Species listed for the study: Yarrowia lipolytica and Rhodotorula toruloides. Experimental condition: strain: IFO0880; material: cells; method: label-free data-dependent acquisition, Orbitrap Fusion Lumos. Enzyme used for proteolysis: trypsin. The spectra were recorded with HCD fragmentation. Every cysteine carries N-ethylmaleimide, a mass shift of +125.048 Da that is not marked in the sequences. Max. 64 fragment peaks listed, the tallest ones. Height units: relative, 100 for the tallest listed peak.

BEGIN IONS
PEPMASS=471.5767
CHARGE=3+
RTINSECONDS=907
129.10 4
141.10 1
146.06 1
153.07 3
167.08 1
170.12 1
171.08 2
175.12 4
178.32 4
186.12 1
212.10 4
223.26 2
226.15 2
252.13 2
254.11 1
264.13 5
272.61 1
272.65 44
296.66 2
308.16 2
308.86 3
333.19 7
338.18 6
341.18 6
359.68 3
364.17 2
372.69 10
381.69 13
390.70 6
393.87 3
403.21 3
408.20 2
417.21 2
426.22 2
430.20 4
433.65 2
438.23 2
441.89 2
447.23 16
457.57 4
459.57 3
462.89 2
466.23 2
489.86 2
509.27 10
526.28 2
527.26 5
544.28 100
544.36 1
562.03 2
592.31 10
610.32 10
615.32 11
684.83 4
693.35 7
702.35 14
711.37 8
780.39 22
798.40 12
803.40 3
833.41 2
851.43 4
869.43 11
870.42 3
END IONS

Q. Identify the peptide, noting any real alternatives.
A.
#1 KPDPATTSAPNSAR (0.99)

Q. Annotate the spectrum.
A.
544.28,y5
272.65,y5(2+)
780.39,b8-H2O
447.23,y4
702.35,y7
798.40,b8
869.43,b9
615.32,y6
509.27,b5
592.31,b6-H2O
610.32,b6
711.37,b7
333.19,y3
693.35,b7-H2O
341.18,b3
390.70,b8-H2O(2+)
527.26,y5-NH3
264.13,y5-NH3(2+)
430.20,y4-NH3
175.12,y1
212.10,PN internal
851.43,b9-H2O
803.40,y8
438.23,b4
426.22,b9-H2O(2+)
296.66,b6-H2O(2+)
226.15,b2
526.28,y5-H2O
308.16,y6(2+)

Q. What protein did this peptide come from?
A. FGENESH: predicted gene_6.502 protein (FGENESH: predicted gene_6.502, A0A0K3CDA4, Rhodotorula toruloides), residues 1327 to 1340; it is shared, with other genes numbering 1.

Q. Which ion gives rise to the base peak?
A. m/z 544.28 is identified as y5, representing the last 5 residues (PNSAR), charge 1+.